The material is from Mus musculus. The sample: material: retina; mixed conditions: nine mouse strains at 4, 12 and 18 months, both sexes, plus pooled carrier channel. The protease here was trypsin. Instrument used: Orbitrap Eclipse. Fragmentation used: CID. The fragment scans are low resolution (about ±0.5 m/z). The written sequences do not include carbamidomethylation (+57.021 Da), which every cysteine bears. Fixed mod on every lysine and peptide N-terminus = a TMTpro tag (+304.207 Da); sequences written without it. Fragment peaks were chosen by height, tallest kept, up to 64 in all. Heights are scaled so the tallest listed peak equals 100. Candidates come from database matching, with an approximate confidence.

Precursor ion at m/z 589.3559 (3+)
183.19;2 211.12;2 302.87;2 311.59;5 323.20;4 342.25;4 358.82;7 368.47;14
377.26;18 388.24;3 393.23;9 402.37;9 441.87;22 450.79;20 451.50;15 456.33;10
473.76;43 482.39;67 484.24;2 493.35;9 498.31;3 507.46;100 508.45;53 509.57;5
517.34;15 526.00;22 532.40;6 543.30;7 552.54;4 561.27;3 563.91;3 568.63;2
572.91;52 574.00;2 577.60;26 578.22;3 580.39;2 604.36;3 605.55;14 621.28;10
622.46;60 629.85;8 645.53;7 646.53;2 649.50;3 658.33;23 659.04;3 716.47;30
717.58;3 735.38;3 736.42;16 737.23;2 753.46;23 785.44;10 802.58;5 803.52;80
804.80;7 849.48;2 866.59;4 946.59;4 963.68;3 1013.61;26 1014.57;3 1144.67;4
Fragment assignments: 622.46: y3 +NGK; 753.46: y4 +M; 377.26: y4^2+; 866.59: y5 +I; 963.68: y6 +P; 482.39: y6^2+; 526.00: y7^2+ +S; 561.27: y8^2+ +A; 532.40: b2 +NI; 645.53: b3 +L; 716.47: b4 +A; 803.52: b5 +S; 402.37: b5^2+; 450.79: b6^2+ +P; 1013.61: b7 +I; 507.46: b7^2+; 1144.67: b8 +M; 572.91: b8^2+; 629.85: b9^2+ +N; 658.33: b10^2+ +G; 604.36: y3-18; 736.42: y4-17; 849.48: y5-17; 946.59: y6-17; 785.44: b5-18; 393.23: b5-18^2+; 441.87: b6-18^2+; 498.31: b7-18^2+; 563.91: b8-18^2+; 649.50: b10-18^2+; 646.53: b3 isotope; 717.58: b4 isotope; 737.23: y4-17 isotope; 1014.57: b7 isotope
Best hit: NILASPIMNGK
P(correct): 99%
Modified residues: only the fixed ones; Precursor mass error: +2.3 ppm; Explained intensity: 70%; Cleavages seen: 9 of 10; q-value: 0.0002; From protein: Rod cGMP-specific 3',5'-cyclic phosphodiesterase subunit alpha (Pde6a, P27664); Residues: 176-186; Protein's organism: Mus musculus; Precursor neutral mass: 1765.046 Da; Order not fixed by the main ion series: N1-I2